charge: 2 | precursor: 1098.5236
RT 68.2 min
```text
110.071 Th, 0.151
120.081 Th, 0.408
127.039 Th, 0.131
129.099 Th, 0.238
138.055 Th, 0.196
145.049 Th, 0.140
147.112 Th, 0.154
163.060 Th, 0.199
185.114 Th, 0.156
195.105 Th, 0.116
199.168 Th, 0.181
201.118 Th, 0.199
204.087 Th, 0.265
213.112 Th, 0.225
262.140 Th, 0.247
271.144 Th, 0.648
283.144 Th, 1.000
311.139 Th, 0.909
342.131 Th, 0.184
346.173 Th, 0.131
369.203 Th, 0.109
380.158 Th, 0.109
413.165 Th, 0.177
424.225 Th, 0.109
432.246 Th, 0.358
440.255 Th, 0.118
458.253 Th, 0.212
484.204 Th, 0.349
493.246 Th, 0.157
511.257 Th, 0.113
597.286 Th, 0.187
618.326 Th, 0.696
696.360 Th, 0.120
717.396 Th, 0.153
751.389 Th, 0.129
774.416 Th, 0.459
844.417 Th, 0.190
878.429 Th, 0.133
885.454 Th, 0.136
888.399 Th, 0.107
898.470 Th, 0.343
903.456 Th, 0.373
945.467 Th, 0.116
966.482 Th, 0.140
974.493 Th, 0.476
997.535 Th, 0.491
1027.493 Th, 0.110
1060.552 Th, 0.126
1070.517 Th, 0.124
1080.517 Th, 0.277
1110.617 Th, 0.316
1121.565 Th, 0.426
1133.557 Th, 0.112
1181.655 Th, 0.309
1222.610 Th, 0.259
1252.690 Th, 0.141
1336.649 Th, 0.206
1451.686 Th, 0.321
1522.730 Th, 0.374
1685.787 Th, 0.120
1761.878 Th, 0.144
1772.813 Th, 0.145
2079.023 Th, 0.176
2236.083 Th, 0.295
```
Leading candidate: FYISYADNTFAEGVWGIDK
Reliability: 90%
Formula: C104H142N22O31
Precursor error: +5.2 ppm
Matched intensity: 48%
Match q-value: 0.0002
Peak annotations:
```text
110.071 Th, 0.151 (none)
120.081 Th, 0.408 (imm. F)
127.039 Th, 0.131 (none)
129.099 Th, 0.238 (none)
138.055 Th, 0.196 (none)
145.049 Th, 0.140 (none)
147.112 Th, 0.154 (y1+)
163.060 Th, 0.199 (none)
185.114 Th, 0.156 (none)
195.105 Th, 0.116 (none)
199.168 Th, 0.181 (none)
201.118 Th, 0.199 (none)
204.087 Th, 0.265 (none)
213.112 Th, 0.225 (none)
262.140 Th, 0.247 (y2+)
271.144 Th, 0.648 (none)
283.144 Th, 1.000 (a2+)
311.139 Th, 0.909 (b2+)
342.131 Th, 0.184 (none)
346.173 Th, 0.131 (none)
369.203 Th, 0.109 (none)
380.158 Th, 0.109 (none)
413.165 Th, 0.177 (none)
424.225 Th, 0.109 (b3+)
432.246 Th, 0.358 (y4+)
440.255 Th, 0.118 (none)
458.253 Th, 0.212 (none)
484.204 Th, 0.349 (none)
493.246 Th, 0.157 (b4-H2O+)
511.257 Th, 0.113 (b4+)
597.286 Th, 0.187 (none)
618.326 Th, 0.696 (y5+)
696.360 Th, 0.120 (none)
717.396 Th, 0.153 (y6+)
751.389 Th, 0.129 (none)
774.416 Th, 0.459 (y7+)
844.417 Th, 0.190 (none)
878.429 Th, 0.133 (none)
885.454 Th, 0.136 (y8-H2O+)
888.399 Th, 0.107 (none)
898.470 Th, 0.343 (none)
903.456 Th, 0.373 (y8+)
945.467 Th, 0.116 (none)
966.482 Th, 0.140 (none)
974.493 Th, 0.476 (y9+)
997.535 Th, 0.491 (none)
1027.493 Th, 0.110 (none)
1060.552 Th, 0.126 (none)
1070.517 Th, 0.124 (none)
1080.517 Th, 0.277 (none)
1110.617 Th, 0.316 (none)
1121.565 Th, 0.426 (y10+)
1133.557 Th, 0.112 (none)
1181.655 Th, 0.309 (none)
1222.610 Th, 0.259 (y11+)
1252.690 Th, 0.141 (none)
1336.649 Th, 0.206 (y12+)
1451.686 Th, 0.321 (y13+)
1522.730 Th, 0.374 (y14+)
1685.787 Th, 0.120 (y15+)
1761.878 Th, 0.144 (none)
1772.813 Th, 0.145 (y16+)
2079.023 Th, 0.176 (none)
2236.083 Th, 0.295 (none)
```

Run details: The proteins had been digested by trypsin.